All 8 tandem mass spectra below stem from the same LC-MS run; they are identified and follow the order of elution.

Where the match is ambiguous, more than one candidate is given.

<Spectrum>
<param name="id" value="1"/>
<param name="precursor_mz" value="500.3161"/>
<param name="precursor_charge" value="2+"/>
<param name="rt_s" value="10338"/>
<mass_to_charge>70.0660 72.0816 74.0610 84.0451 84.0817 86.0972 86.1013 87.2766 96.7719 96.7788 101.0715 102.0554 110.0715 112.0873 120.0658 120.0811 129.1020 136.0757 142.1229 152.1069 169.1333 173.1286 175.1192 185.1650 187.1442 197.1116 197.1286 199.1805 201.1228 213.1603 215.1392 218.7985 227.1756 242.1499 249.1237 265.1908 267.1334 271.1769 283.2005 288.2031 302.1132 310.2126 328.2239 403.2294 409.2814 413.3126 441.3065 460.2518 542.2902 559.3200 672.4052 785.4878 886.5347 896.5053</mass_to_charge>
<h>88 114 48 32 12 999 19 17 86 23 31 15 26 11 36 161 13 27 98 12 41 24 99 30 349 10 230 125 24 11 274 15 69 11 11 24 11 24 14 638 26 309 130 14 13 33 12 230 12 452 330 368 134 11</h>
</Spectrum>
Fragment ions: y1 (175.1192); y2 (288.2031); y3 (403.2294); y4 (460.2518); y5 (559.3200); y6 (672.4052); y7 (785.4878); y8 (886.5347); b2 (215.1392); b3 (328.2239); b4 (441.3065); y2-NH3 (271.1769); y5-NH3 (542.2902); b2-H2O (197.1286); b3-H2O (310.2126); a2 (187.1442); a4 (413.3126); internal LV-CO (185.1650); internal LL-CO (199.1805); internal LV (213.1603); internal LL (227.1756); immonium V (72.0816); immonium T (74.0610); immonium L/I (86.0972); immonium R-NH3 (112.0873)
Putative IDs:
* ITLLVGDLR (confidence 99%)
Mods: none
Chemical formula: C45H82N12O13
Precursor error: +5.2 ppm
Cleavages seen: 8 of 8
Neutral mass: 998.618 Da
Order taken from the database: none

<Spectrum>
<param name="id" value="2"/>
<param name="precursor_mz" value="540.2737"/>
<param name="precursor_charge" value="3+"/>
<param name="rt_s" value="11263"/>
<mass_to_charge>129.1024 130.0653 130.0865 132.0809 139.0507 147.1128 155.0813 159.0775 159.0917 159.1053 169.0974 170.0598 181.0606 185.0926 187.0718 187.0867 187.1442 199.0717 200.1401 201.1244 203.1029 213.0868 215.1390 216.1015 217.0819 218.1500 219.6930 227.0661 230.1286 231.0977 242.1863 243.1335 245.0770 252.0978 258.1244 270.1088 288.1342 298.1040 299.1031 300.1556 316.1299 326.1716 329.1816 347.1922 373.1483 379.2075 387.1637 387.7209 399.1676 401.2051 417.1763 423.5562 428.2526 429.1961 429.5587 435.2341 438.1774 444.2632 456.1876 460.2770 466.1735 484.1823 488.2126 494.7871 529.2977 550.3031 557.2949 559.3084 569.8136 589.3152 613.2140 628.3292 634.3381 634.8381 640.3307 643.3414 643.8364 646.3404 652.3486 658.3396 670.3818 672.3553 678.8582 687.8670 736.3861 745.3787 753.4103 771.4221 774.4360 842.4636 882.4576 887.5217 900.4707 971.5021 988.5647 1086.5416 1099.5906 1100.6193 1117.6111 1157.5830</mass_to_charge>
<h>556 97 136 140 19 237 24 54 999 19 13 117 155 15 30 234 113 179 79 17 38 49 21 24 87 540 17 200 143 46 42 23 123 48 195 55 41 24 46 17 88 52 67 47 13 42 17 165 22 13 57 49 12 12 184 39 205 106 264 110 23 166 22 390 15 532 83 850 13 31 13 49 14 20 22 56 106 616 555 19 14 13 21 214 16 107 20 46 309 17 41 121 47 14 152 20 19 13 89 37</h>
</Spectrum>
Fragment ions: y1 (147.1128); y2 (218.1500); y3 (347.1922); y4 (460.2770); y5 (589.3152); y6 (646.3404); y7 (774.4360); y7++ (387.7209); y8 (887.5217); y8++ (444.2632); y9 (988.5647); y9++ (494.7871); y10 (1117.6111); y10++ (559.3084); y11++ (652.3486); y11+++ (435.2341); y12++ (687.8670); y13++ (745.3787); b2 (245.0770); y1-H2O (129.1024); y1-NH3 (130.0865); y2-H2O (200.1401); y2-NH3 (201.1244); y3-H2O (329.1816); y6-H2O (628.3292); y7-NH3++ (379.2075); y10-H2O (1099.5906); y10-H2O++ (550.3031); y11-H2O++ (643.3414); y11-NH3++ (643.8364); y12-H2O++ (678.8582); b2-H2O (227.0661); b3-H2O (298.1040); b4-H2O (484.1823); a2 (217.0819); internal DA-CO (159.0775); internal DA (187.0718); internal TL-CO (187.1442); internal ET-CO (203.1029); internal ET-H2O (213.0868); internal TL (215.1390); internal AW-CO (230.1286); internal ET (231.0977); internal LK (242.1863); internal EL (243.1335); internal AW (258.1244); internal WE-CO (288.1342); internal GEL (300.1556); internal WE (316.1299); internal DAW (373.1483); internal AWE (387.1637); internal WET-H2O (399.1676); internal WET (417.1763); internal LKGE (428.2526); internal GELE (429.1961); internal AWET (488.2126); immonium W (159.0917)
Putative IDs:
* EDAWETLKGELEAK (confidence 99%)
Mods: none
Chemical formula: C71H111N17O26
Precursor error: +6.6 ppm
Cleavages seen: 13 of 13
Neutral mass: 1617.799 Da
Order taken from the database: none

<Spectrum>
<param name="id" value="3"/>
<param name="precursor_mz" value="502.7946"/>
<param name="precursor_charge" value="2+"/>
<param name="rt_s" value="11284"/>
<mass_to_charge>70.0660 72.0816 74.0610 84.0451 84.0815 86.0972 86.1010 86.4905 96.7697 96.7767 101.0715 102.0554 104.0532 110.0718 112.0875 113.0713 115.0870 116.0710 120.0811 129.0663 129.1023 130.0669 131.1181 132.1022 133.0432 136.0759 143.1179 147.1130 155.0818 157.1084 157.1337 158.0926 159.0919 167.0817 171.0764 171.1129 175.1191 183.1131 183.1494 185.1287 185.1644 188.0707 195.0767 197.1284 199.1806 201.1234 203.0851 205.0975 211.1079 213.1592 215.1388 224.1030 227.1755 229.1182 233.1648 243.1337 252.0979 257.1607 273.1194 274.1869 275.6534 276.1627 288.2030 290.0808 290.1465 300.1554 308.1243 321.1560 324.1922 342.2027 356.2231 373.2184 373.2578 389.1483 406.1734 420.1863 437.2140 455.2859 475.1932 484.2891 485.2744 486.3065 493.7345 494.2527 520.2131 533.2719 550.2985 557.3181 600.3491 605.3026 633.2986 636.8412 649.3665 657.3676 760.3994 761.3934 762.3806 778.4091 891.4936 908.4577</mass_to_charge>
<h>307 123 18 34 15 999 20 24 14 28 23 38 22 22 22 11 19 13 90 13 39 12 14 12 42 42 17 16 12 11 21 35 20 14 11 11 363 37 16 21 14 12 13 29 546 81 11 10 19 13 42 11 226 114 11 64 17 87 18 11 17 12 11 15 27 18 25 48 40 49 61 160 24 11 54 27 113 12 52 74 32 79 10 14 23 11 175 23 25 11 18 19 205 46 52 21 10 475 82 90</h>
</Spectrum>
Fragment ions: y1 (175.1191); y2 (290.1465); y3 (437.2140); y4 (550.2985); y4++ (275.6534); y5 (649.3665); y6 (778.4091); y7 (891.4936); b2 (227.1755); b4 (455.2859); y1-H2O (157.1084); y1-NH3 (158.0926); y2-NH3 (273.1194); y3-NH3 (420.1863); y4-NH3 (533.2719); y6-H2O (760.3994); a2 (199.1806); internal VI-CO (185.1644); internal EV-CO (201.1234); internal EV-H2O (211.1079); internal VI (213.1592); internal LE-CO (215.1388); internal EV (229.1182); internal LE (243.1337); internal LEV-H2O (324.1922); internal LEV (342.2027); immonium V (72.0816); immonium E-H2O (84.0451); immonium L/I (86.0972); immonium E (102.0554); immonium R-NH3 (112.0875); immonium F (120.0811)
Putative IDs:
* LLEVIFDR (confidence 99%)
Mods: none
Chemical formula: C47H77N11O13
Precursor error: +4.4 ppm
Cleavages seen: 7 of 7
Neutral mass: 1003.575 Da
Order taken from the database: none

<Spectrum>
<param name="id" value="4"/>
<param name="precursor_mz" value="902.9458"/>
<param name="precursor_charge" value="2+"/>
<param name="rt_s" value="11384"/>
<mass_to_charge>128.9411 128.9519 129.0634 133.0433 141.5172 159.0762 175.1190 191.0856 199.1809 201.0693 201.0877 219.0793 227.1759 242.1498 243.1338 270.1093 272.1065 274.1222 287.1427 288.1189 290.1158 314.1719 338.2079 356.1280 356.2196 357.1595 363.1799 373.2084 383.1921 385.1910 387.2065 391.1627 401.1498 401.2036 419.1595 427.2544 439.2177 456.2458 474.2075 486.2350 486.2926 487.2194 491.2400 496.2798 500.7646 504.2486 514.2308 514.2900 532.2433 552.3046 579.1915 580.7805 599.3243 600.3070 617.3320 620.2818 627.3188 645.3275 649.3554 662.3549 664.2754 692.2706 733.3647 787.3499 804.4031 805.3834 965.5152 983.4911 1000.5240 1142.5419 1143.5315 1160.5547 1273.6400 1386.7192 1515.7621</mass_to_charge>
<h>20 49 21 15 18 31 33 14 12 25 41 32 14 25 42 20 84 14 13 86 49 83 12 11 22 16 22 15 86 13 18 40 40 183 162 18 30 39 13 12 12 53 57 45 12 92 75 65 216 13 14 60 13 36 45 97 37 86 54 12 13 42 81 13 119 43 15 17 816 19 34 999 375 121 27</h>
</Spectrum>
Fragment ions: y1 (175.1190); y3 (363.1799); y4 (491.2400); y5 (620.2818); y6 (733.3647); y7 (804.4031); y9 (1000.5240); y9++ (500.7646); y10 (1160.5547); y10++ (580.7805); y11 (1273.6400); y12 (1386.7192); y13 (1515.7621); b2 (219.0793); b3 (290.1158); b4 (419.1595); b5 (532.2433); b6 (645.3275); y4-NH3 (474.2075); y9-NH3 (983.4911); y10-H2O (1142.5419); y10-NH3 (1143.5315); b2-H2O (201.0693); b3-H2O (272.1065); b4-H2O (401.1498); b5-H2O (514.2308); b6-H2O (627.3188); b7-H2O (787.3499); a2 (191.0856); a4 (391.1627); a5 (504.2486); a6 (617.3320); internal SA (159.0762); internal LI-CO (199.1809); internal AE (201.0877); internal LI (227.1759); internal EL (243.1338); internal SAE-H2O (270.1093); internal IC(cam) (274.1222); internal SAE (288.1189); internal AEL (314.1719); internal ELI-H2O (338.2079); internal ELI (356.2196); internal C(cam)PV (357.1595); internal LIC(cam) (387.2065); internal SAEL (401.2036); internal AELI (427.2544); immonium C(cam) (133.0433)
Putative IDs:
* MSAELIC(cam)PVAIEQGMR (confidence 99%)
Mods: carbamidomethylation on C7
Chemical formula: C75H129N21O24S3
Precursor error: +4.9 ppm
Cleavages seen: 12 of 15
Neutral mass: 1803.877 Da
Order taken from the database: M1-S2, P8-V9, G14-M15

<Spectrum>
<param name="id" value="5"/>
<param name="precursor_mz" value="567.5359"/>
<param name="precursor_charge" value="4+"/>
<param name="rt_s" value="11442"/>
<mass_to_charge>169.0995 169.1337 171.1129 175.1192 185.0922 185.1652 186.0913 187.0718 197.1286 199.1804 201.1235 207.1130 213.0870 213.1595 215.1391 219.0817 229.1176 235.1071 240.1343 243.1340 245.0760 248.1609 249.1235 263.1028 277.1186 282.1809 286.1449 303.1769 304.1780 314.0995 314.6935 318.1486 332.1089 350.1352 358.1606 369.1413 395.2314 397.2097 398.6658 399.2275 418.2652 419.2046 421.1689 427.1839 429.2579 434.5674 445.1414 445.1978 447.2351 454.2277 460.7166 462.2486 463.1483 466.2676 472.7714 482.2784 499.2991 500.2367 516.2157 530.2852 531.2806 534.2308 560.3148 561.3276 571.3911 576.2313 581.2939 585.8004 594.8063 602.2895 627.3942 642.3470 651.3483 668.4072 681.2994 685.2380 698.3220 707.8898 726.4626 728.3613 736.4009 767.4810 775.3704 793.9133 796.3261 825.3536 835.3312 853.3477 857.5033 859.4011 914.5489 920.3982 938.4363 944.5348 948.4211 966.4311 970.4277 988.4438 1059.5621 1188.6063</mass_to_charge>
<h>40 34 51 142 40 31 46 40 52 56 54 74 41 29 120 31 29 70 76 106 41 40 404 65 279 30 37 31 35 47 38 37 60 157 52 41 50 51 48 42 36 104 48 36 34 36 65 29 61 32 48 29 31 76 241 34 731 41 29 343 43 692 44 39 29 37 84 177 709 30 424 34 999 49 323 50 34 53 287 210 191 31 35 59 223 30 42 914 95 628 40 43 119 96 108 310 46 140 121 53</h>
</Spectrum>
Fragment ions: y1 (175.1192); y2 (303.1769); y4 (499.2991); y5 (627.3942); y10 (1188.6063); y10++ (594.8063); y11++ (651.3483); y11+++ (434.5674); y12++ (707.8898); y13++ (736.4009); y14++ (793.9133); b2 (304.1780); b3 (419.2046); b4 (534.2308); b5 (681.2994); b6 (796.3261); b6++ (398.6658); b7 (853.3477); b8 (966.4311); y10-H2O++ (585.8004); y11-H2O++ (642.3470); b4-H2O (516.2157); b7-H2O (835.3312); b8-H2O (948.4211); a7 (825.3536); a8 (938.4363); internal PV-CO (169.1337); internal GL (171.1129); internal PV (197.1286); internal LD-CO (201.1235); internal SM (219.0817); internal LD (229.1176); internal FD-CO (235.1071); internal FD (263.1028)
Putative IDs:
* RFDDFDGLLDDSMIKPVQR (confidence 99%)
Mods: none
Chemical formula: C99H155N27O32S
Precursor error: +4.1 ppm
Cleavages seen: 12 of 18
Neutral mass: 2266.114 Da
Order taken from the database: R1-F2, D10-I14, P16-V17

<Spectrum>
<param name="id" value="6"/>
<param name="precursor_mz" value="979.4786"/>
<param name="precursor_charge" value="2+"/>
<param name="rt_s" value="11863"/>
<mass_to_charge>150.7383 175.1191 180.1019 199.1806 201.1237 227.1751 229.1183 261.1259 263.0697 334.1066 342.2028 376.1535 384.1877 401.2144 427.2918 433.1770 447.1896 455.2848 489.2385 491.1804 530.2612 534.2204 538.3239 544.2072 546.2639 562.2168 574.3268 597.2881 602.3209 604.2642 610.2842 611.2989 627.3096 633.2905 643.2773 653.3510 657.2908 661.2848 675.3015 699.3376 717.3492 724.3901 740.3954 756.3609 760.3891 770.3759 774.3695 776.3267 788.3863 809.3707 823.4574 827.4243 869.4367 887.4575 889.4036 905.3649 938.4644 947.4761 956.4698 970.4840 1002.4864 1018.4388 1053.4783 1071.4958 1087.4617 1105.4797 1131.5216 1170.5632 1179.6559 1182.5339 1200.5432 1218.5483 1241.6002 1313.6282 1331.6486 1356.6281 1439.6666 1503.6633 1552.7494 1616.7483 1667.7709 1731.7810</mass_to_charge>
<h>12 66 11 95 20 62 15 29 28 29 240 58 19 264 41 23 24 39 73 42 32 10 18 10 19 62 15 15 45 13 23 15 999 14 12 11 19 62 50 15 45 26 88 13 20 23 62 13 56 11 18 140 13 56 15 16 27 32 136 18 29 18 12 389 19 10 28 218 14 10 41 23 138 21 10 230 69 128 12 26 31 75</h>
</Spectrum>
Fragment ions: y1 (175.1191); y3 (401.2144); y4 (530.2612); y5 (627.3096); y6 (740.3954); y7 (827.4243); y8 (956.4698); y9 (1071.4958); y10 (1170.5632); y11 (1241.6002); y12 (1356.6281); y13 (1503.6633); y14 (1616.7483); y15 (1731.7810); b2 (227.1751); b3 (342.2028); b4 (455.2848); b5 (602.3209); b6 (717.3492); b7 (788.3863); b8 (887.4575); b9 (1002.4864); b10 (1131.5216); b11 (1218.5483); b12 (1331.6486); y3-NH3 (384.1877); y5-NH3 (610.2842); y8-H2O (938.4644); y9-H2O (1053.4783); y13-CH4SO (1439.6666); y14-CH4SO (1552.7494); y15-CH4SO (1667.7709); b5-CH4SO (538.3239); b6-CH4SO (653.3510); b6-H2O (699.3376); b7-CH4SO (724.3901); b7-H2O (770.3759); b8-CH4SO (823.4574); b8-H2O (869.4367); b11-H2O (1200.5432); b12-H2O (1313.6282); a2 (199.1806); a4 (427.2918); a5 (574.3268); a7 (760.3891); p-CH4SO++ (947.4761); internal SI (201.1237); internal LD (229.1183); internal LM(ox) (261.1259); internal M(ox)D (263.0697); internal M(ox)DA (334.1066); internal DLM(ox) (376.1535); internal M(ox)DAV (433.1770); internal LM(ox)DA (447.1896); internal LDLM(ox) (489.2385); internal DLM(ox)D (491.1804)
Putative IDs:
* ILDLM(ox)DAVDESIPEPER (confidence 99%)
Mods: oxidation on M5
Chemical formula: C83H136N20O32S
Precursor error: +3.9 ppm
Cleavages seen: 14 of 16
Neutral mass: 1956.943 Da
Order taken from the database: P15-E16

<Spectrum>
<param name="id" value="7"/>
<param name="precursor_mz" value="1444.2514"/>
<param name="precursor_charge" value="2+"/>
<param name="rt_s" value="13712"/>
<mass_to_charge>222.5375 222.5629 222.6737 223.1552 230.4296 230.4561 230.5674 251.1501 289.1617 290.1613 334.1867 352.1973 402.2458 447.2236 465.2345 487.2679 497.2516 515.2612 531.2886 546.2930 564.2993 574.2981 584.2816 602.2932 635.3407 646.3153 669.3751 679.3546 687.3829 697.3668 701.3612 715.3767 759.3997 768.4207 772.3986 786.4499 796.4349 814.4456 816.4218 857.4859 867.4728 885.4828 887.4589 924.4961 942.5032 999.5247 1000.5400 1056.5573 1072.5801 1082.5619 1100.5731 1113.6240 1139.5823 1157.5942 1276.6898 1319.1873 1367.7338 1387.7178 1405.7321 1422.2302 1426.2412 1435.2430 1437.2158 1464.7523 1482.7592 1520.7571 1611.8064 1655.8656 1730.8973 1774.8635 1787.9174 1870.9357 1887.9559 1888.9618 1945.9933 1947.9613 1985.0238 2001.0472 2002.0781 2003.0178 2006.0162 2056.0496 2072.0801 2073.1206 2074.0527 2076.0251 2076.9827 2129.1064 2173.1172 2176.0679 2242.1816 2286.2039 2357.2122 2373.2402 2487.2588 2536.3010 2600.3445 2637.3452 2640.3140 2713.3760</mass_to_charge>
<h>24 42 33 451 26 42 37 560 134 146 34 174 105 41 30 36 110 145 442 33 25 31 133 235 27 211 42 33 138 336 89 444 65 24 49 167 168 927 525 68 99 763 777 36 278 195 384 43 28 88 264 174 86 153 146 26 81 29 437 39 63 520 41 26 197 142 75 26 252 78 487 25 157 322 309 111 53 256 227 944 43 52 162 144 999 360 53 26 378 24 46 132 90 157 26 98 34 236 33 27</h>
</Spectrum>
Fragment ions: y2 (289.1617); y3 (402.2458); y4 (531.2886); y5 (646.3153); y6 (759.3997); y7 (816.4218); y8 (887.4589); y9 (1000.5400); y10 (1113.6240); y11 (1276.6898); y12 (1405.7321); y13 (1520.7571); y15 (1730.8973); y16 (1787.9174); y17 (1888.9618); y18 (1945.9933); y19 (2003.0178); y20 (2074.0527); y21 (2173.1172); y22 (2286.2039); y23 (2373.2402); y24 (2536.3010); y25 (2637.3452); b2 (251.1501); b3 (352.1973); b4 (515.2612); b5 (602.2932); b6 (715.3767); b7 (814.4456); b8 (885.4828); b9 (942.5032); b10 (999.5247); b11 (1100.5731); b12 (1157.5942); b14 (1367.7338); b15 (1482.7592); b16 (1611.8064); b17 (1774.8635); b18 (1887.9559); b19 (2001.0472); b20 (2072.0801); b21 (2129.1064); b22 (2242.1816); b23 (2357.2122); b26 (2713.3760); y12-H2O (1387.7178); y20-H2O (2056.0496); b3-H2O (334.1867); b4-H2O (497.2516); b5-H2O (584.2816); b6-H2O (697.3668); b7-H2O (796.4349); b8-H2O (867.4728); b9-H2O (924.4961); b11-H2O (1082.5619); b12-H2O (1139.5823); b15-H2O (1464.7523); a2 (223.1552); a4 (487.2679); a5 (574.2981); a6 (687.3829); a7 (786.4499); a8 (857.4859); a11 (1072.5801); p-H2O++ (1435.2430); internal ITYS (465.2345)
Putative IDs:
* HITYSLVAGGTGPLDEYLIAGLDEINR (confidence 99%)
Mods: none
Chemical formula: C129H203N33O42
Precursor error: +4.1 ppm
Cleavages seen: 24 of 26
Neutral mass: 2886.488 Da
Order taken from the database: H1-I2, P13-L14

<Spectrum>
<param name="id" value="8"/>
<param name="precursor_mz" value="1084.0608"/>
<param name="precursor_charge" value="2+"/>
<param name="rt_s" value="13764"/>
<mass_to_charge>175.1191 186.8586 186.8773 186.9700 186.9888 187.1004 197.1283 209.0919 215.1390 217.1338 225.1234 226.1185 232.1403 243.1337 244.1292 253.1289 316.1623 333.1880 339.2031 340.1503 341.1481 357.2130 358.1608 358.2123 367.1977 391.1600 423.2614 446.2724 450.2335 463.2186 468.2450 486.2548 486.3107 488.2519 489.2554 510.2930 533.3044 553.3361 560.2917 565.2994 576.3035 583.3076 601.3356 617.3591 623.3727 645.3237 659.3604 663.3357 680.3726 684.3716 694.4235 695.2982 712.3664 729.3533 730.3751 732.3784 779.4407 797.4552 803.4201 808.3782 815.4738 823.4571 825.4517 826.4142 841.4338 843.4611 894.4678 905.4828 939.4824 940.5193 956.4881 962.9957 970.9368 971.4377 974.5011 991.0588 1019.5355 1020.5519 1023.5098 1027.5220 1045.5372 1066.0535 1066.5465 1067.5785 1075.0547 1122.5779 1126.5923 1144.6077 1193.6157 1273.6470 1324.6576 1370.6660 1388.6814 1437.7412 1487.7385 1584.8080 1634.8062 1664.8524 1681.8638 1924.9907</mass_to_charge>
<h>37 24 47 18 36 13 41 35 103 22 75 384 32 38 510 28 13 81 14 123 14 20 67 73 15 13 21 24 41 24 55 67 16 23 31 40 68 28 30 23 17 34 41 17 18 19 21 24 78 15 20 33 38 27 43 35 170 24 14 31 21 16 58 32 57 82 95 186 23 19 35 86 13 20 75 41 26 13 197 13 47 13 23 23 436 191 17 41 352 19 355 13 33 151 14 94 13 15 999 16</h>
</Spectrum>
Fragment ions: y1 (175.1191); y2 (232.1403); y3 (333.1880); y4 (446.2724); y5 (533.3044); y6 (680.3726); y7 (779.4407); y8 (894.4678); y9 (1023.5098); y10 (1122.5779); y11 (1193.6157); y12 (1324.6576); y13 (1437.7412); y14 (1584.8080); y15 (1681.8638); y15++ (841.4338); y16++ (905.4828); y17 (1924.9907); y17++ (962.9957); y18++ (1019.5355); b2 (243.1337); b3 (358.1608); b4 (486.2548); b5 (583.3076); b6 (730.3751); b7 (843.4611); b8 (974.5011); b9 (1045.5372); b10 (1144.6077); b11 (1273.6470); b12 (1388.6814); b13 (1487.7385); b14 (1634.8062); y3-NH3 (316.1623); b2-H2O (225.1234); b3-H2O (340.1503); b4-H2O (468.2450); b5-H2O (565.2994); b6-H2O (712.3664); b7-H2O (825.4517); b8-H2O (956.4881); b9-H2O (1027.5220); b10-H2O (1126.5923); b12-H2O (1370.6660); a2 (215.1390); p-H2O++ (1075.0547); internal DK (244.1292); internal IDK (357.2130); internal PFL (358.2123); internal KPFL (486.3107); internal DKPF (488.2519); internal PFLM (489.2554); internal PFLMA (560.2917); internal PFLMAV (659.3604)
Putative IDs:
* EIDKPFLMAVEDVFSITGR (confidence 99%)
Mods: none
Chemical formula: C98H155N23O30S
Precursor error: +1.8 ppm
Cleavages seen: 18 of 18
Neutral mass: 2166.107 Da
Order taken from the database: none

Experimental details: Cleavage enzyme: trypsin. The instrument in this experiment was Q Exactive; ions were fragmented by HCD.